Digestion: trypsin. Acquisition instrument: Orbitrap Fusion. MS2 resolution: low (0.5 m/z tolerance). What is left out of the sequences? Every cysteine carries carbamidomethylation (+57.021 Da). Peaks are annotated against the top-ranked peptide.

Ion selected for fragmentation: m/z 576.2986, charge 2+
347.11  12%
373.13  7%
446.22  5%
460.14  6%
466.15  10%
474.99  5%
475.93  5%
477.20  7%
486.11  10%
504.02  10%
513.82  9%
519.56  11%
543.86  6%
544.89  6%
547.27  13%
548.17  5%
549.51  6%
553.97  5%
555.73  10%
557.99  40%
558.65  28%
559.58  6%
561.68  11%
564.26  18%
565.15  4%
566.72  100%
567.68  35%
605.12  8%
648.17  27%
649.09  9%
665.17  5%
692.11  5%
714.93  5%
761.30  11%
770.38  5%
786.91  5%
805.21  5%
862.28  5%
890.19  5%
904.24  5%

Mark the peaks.
y6: 648.17
y5: 547.27
y3: 347.11
y7: 761.30
b5-H2O: 486.11
b5: 504.02
y9-H2O(2+): 466.15
y6 iso1: 649.09
b6: 605.12
y4: 460.14
b7: 692.11
b8: 805.21
y5 iso1: 548.17
y8: 862.28

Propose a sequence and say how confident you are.
DSSTLTSIATR
Confidence: confident, 99%

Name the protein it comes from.
Serine aminopeptidase S33 domain-containing protein (KP509_09G005500, A0A8T2TYH0), residues 89 to 99.